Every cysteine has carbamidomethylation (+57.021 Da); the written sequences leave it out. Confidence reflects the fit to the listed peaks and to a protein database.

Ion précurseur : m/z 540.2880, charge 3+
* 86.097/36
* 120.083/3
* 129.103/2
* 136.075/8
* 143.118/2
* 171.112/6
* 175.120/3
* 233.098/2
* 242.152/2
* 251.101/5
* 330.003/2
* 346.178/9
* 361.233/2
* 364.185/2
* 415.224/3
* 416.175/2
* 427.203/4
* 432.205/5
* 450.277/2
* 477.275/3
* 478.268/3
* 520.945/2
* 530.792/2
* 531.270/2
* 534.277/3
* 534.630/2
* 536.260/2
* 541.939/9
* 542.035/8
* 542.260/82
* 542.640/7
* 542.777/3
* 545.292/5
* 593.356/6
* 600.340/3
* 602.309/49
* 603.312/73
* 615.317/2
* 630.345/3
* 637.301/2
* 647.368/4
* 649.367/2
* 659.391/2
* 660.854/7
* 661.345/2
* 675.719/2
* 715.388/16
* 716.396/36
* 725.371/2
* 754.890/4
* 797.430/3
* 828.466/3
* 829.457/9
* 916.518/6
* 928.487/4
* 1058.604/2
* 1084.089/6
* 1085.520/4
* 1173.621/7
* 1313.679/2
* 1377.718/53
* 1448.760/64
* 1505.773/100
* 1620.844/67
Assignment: LGAGFDIVSRGELER
P(correct): 85%
Not ruled out: IGAGFDIVSRGELER (10%)
These differ only by I and L, which have the same mass.
Mods: none
Theoretical neutral mass: 1617.8475 Da
Mass error: -3.3 ppm
Bonds covered: 8 of 14
Neutral mass: 1617.842 Da
Order taken from the database: I7-R10, G11-E14
Assigned peaks for the leading candidate: 86.097 = imm L/I; 120.083 = imm F; 143.118 = a2; 171.112 = b2; 175.120 = y1; 242.152 = b3; 415.224 = internal DIVS; 603.312 = y5; 660.854 = y11++; 928.487 = y8-NH3; 1058.604 = y9; 1173.621 = y10; 1377.718 = y12; 1448.760 = y13; 1505.773 = y14
Probably co-isolated: YSIIGLPCR, charge 2, m/z 539.79; its peaks: 432.205 = y3; 477.275 = b4; 545.292 = y4; 602.309 = y5

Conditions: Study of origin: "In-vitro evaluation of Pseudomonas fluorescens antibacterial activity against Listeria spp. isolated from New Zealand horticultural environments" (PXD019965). Material from Pseudomonas fluorescens was analysed. Sample details: material: cells; medium: BHI broth; time: 24 h growth; extract: whole-cell lysate, tryptic digest. Digestion was done with trypsin. Instrument for these spectra: TripleTOF 6600.